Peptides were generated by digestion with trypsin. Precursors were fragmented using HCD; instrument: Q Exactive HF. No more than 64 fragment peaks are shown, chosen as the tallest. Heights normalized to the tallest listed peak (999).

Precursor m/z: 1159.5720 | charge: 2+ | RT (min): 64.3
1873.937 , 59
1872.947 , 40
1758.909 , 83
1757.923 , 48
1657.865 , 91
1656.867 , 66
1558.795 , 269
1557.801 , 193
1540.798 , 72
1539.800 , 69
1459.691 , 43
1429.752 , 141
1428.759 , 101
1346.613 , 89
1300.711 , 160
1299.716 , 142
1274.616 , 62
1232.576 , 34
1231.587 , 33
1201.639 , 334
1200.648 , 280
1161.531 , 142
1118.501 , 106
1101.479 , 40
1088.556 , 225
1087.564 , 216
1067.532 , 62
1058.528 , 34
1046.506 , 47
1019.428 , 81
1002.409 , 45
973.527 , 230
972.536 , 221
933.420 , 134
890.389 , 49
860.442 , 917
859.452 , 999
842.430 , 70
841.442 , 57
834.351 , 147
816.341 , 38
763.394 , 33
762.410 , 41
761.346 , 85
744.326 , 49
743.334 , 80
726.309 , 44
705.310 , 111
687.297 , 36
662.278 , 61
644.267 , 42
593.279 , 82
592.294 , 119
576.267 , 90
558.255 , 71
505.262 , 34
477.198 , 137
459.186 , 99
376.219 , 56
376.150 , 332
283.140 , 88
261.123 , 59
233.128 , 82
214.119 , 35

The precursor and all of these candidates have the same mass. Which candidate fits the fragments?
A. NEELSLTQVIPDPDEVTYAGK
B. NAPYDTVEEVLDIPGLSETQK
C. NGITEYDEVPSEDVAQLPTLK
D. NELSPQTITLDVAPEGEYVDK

B, which is NAPYDTVEEVLDIPGLSETQK. The b and y ion matches total 1 for A, 22 for B, 3 for C and 0 for D.

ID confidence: 0.99
Labelled peaks: 376.22 y3, 505.26 y4, 592.29 y5, 859.45 y8, 972.54 y9, 1087.56 y10, 1200.65 y11, 1299.72 y12, 1428.76 y13, 1557.80 y14, 1656.87 y15, 1757.92 y16, 1872.95 y17, 283.14 b3, 662.28 b6, 761.35 b7, 890.39 b8, 1019.43 b9, 1118.50 b10, 1231.59 b11, 1346.61 b12, 1459.69 b13, 841.44 y8-18, 842.43 y8-17, 1539.80 y14-18, 1058.53 y19-17^2+, 644.27 b6-18, 743.33 b7-18, 744.33 b7-17, 1002.41 b9-17, 1101.48 b10-17, 233.13 int(PY-28), 261.12 int(PY), 376.15 int(PYD), 477.20 int(PYDT), 576.27 int(PYDTV), 705.31 int(PYDTVE), 1300.71 y12 13C, 1429.75 y13 13C, 1540.80 y14-18 13C, 1558.80 y14 13C, 1657.87 y15 13C, 1873.94 y17 13C